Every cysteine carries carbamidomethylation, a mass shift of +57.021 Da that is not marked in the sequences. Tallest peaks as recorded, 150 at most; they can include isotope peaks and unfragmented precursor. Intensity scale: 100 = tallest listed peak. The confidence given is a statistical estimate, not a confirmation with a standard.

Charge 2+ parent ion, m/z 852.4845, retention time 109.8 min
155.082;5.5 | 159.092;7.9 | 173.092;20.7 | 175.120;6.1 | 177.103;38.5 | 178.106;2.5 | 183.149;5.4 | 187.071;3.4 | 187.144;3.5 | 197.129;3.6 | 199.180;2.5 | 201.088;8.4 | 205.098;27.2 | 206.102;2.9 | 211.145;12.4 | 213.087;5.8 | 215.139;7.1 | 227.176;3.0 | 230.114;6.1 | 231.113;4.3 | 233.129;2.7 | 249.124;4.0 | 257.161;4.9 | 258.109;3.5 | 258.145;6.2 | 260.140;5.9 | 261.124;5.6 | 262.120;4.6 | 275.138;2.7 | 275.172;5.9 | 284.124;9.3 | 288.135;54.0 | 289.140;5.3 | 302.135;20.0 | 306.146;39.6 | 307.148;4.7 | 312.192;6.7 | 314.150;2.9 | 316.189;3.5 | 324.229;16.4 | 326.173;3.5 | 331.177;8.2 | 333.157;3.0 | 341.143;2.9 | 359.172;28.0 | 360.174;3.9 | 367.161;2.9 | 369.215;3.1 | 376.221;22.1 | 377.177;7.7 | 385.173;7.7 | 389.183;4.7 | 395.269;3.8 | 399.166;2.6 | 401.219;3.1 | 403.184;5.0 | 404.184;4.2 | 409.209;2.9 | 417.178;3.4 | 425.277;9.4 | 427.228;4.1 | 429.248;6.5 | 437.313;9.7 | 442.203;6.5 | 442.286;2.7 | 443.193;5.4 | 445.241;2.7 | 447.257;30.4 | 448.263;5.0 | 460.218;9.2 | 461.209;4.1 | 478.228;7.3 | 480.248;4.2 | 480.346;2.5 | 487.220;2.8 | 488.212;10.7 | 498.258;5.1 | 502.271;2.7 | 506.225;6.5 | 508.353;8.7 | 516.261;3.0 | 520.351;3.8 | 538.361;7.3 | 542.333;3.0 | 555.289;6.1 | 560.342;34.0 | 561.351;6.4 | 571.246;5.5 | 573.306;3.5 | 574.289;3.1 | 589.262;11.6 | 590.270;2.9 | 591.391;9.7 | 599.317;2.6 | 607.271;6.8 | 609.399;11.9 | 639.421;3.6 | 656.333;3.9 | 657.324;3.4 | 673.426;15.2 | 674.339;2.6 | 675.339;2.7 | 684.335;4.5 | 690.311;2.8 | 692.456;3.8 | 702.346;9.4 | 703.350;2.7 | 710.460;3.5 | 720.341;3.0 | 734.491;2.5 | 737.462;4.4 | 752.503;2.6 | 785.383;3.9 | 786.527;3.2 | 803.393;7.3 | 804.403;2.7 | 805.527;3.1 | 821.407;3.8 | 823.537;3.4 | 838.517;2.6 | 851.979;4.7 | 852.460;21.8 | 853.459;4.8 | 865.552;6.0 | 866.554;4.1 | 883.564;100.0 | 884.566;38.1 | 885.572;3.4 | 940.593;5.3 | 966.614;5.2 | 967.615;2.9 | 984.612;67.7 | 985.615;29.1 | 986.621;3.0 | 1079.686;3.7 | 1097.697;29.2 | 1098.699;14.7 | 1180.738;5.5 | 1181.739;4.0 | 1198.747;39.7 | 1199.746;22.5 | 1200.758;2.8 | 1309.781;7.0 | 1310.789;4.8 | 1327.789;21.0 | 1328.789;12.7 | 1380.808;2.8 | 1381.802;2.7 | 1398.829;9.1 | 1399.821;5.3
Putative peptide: GFTAETLTPLILATQK (secure)
Modifications: none; Elemental formula: C78H130N18O24; Theoretical neutral mass: 1702.9505 Da; Share of listed intensity explained: 77%; Backbone bonds with an ion: 12 of 15; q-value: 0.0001; Taxon: Bombyx mori; Measured neutral mass: 1702.954 Da; Order taken from the database: G1-F2, P9-L10, Q15-K16
Fragment annotation:
  275.172 y2
  376.221 y3
  447.257 y4
  560.342 y5
  673.426 y6
  883.564 y8
  442.286 y8^2
  984.612 y9
  1097.697 y10
  1198.747 y11
  1327.789 y12
  1398.829 y13
  205.098 b2
  306.146 b3
  506.225 b5
  607.271 b6
  821.407 b8
  257.161 y2-H2O
  258.145 y2-NH3
  429.248 y4-H2O
  542.333 y5-H2O
  865.552 y8-H2O
  1079.686 y10-H2O
  1180.738 y11-H2O
  1309.781 y12-H2O
  1380.808 y13-H2O
  288.135 b3-H2O
  359.172 b4-H2O
  488.212 b5-H2O
  589.262 b6-H2O
  702.346 b7-H2O
  803.393 b8-H2O
  177.103 a2
  478.228 a5
  155.082 int(TA-H2O)
  173.092 int(TA)
  183.149 int(PL-CO)
  187.144 int(TL-CO)
  197.129 int(TL-H2O)
  199.180 int(LI-CO)
  201.088 int(AE)
  211.145 int(PL)
  215.139 int(TL)
  227.176 int(LI)
  230.114 int(TQ)
  231.113 int(FT-H2O)
  249.124 int(FT)
  284.124 int(TAE-H2O)
  302.135 int(TAE)
  312.192 int(LTP)
  316.189 int(TLT)
  324.229 int(PLI)
  403.184 int(TAET)
  425.277 int(LTPL)
  437.313 int(PLIL)
  508.353 int(PLILA)
  609.399 int(PLILAT)
  178.106 a2 13C
  206.102 b2 13C
  289.140 b3-H2O 13C
  307.148 b3 13C
  360.174 b4-H2O 13C
  448.263 y4 13C
  590.270 b6-H2O 13C
  703.350 b7-H2O 13C
  804.403 b8-H2O 13C
  866.554 y8-H2O 13C
  884.566 y8 13C
  885.572 y8 13C2
  985.615 y9 13C
  986.621 y9 13C2
  1098.699 y10 13C
  1181.739 y11-H2O 13C
  1199.746 y11 13C
  1200.758 y11 13C2
  1310.789 y12-H2O 13C
  1328.789 y12 13C
  1381.802 y13-H2O 13C
  1399.821 y13 13C

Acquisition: Species sampled: Bombyx mori. Conditions of this sample: material: whole animal; time: egg, freshly laid (white); stage: egg. Proteolytic enzyme: trypsin. Acquisition details: instrument Orbitrap Exploris 480, fragmentation HCD.